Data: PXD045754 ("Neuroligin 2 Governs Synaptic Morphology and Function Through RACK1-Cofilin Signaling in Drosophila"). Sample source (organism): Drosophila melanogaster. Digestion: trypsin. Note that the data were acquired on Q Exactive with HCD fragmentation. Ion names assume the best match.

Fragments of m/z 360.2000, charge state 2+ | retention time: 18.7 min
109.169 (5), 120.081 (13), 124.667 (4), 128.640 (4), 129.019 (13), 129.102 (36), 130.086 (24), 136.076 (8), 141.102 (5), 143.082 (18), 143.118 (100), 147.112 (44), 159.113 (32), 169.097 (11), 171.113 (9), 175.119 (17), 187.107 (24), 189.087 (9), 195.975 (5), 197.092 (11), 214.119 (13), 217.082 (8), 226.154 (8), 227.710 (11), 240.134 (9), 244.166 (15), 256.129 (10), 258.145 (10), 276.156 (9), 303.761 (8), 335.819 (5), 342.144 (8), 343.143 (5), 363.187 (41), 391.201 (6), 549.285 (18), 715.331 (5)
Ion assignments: 147.112 y1 +K; 276.156 y2 +E; 363.187 y3 +S; 549.285 y5 +SV; 171.113 b2 +GL; 258.145 b3 +S; 129.102 y1-H2O; 130.086 y1-NH3; 240.134 b3-H2O; 143.118 a2; 159.113 int SV-CO; 169.097 int SV-H2O; 187.107 int SV; 189.087 int SE-CO; 217.082 int SE
First choice: GLSVSEK
Confidence: strong
Lower-ranked matches: none close
Elemental formula: C30H54N8O12; Precursor mass error: -0.9 ppm; Cleavages seen: 5 of 6; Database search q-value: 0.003; Residues whose order the peaks leave open: G1-L2